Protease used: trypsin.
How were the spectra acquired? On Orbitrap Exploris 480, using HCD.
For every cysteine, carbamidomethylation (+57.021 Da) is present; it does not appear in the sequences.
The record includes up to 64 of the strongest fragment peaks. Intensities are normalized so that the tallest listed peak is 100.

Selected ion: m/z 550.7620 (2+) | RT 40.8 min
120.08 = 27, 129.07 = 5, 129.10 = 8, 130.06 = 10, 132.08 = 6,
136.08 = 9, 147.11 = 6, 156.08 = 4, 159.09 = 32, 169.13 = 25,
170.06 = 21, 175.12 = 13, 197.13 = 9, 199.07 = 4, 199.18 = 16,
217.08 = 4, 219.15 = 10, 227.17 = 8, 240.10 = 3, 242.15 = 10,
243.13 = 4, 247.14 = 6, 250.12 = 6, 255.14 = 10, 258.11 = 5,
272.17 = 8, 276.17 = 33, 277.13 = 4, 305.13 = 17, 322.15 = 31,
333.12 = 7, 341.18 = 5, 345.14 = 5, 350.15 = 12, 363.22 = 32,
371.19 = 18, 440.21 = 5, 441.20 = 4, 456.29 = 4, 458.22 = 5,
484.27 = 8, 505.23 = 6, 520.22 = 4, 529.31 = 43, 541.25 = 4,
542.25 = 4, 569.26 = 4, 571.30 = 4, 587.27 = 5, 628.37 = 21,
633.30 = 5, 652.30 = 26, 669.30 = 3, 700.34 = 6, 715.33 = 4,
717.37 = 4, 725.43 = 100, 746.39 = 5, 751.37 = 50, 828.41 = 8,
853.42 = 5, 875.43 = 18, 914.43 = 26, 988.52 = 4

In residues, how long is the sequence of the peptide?
8 residues long.

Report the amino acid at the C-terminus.
Residue: arginine (R).

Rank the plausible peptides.
  WYVFNDTR: firm

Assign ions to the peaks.
immonium F = 120.08, immonium Y = 136.08, immonium W = 159.09, y1+ = 175.12, y2+ = 276.17, a2+ = 322.15, b2+ = 350.15, y4+ = 505.23, y5+ = 652.30, y6+ = 751.37, y7+ = 914.43